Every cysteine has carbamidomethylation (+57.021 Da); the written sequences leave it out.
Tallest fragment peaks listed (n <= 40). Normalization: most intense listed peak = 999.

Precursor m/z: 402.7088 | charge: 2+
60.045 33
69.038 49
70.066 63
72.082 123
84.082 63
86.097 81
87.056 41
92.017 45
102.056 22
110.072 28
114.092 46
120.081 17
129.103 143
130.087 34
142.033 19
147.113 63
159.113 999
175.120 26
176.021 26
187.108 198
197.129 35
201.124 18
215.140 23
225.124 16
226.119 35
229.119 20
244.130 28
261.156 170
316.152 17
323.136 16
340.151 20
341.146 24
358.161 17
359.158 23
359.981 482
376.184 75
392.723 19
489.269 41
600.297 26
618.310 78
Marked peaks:
mz,ion
60.045,a1
72.082,immonium V
84.082,immonium K-NH3
86.097,immonium L/I
87.056,immonium N
102.056,immonium E
129.103,y1-H2O
130.087,y1-NH3
147.113,y1
159.113,a2
187.108,b2
201.124,int. VE-CO
229.119,int. VE
244.130,y2-NH3
261.156,y2
316.152,b3
340.151,int. EID-H2O
358.161,int. EID
359.158,y3-NH3
376.184,y3
489.269,y4
600.297,y5-H2O
618.310,y5
What it could be:
#1 SVEIDNK, 99%
Mods: none
Elemental formula: C33H57N9O14
Explained intensity: 71%
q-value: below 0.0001
Order taken from the database: S1-V2

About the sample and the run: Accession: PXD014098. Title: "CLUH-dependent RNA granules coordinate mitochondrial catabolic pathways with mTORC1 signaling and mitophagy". The sample was sourced from Mus musculus. Proteolysis was carried out with trypsin. Instrument: Q Exactive (fragmentation by HCD).